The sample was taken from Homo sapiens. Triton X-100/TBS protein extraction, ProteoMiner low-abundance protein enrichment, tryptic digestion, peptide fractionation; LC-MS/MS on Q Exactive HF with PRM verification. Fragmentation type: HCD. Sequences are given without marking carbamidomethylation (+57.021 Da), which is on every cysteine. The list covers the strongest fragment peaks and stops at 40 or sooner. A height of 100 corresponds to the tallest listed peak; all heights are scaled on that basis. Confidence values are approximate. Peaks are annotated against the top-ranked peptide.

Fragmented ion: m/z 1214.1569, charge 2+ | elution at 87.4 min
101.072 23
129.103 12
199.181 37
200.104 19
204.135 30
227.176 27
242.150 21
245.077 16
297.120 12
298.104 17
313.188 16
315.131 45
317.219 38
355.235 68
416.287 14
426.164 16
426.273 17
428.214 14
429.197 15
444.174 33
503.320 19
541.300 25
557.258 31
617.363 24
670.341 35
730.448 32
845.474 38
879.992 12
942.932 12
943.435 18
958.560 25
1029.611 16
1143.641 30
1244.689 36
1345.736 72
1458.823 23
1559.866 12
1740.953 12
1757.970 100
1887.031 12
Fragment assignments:
y2 +GK	204.135
y3 +L	317.219
y4 +V	416.287
y5 +S	503.320
y6 +N	617.363
y7 +L	730.448
y8 +D	845.474
y9 +L	958.560
y11 +NA	1143.641
y12 +T	1244.689
y13 +T	1345.736
y14 +L	1458.823
y15 +T	1559.866
y17 +PT	1757.970
b2 +II	227.176
b3 +Q	355.235
b4 +A	426.273
b5 +D	541.300
b6 +E	670.341
y1-H2O	129.103
y17-NH3	1740.953
a2	199.181
int. QA	200.104
int. IQ	242.150
int. DE	245.077
int. IQA	313.188
int. QAD	315.131
int. IQAD	428.214
int. EPTT	429.197
int. QADE	444.174
imm Q	101.072
Shortlist:
  IIQADEPTTLTTNALDLNSVLGK 0.99
Calculated monoisotopic mass: 2426.2904 Da | Error: +3.6 ppm | Bond coverage: 18 of 22 | Species: Homo sapiens | Precursor neutral mass: 2426.299 Da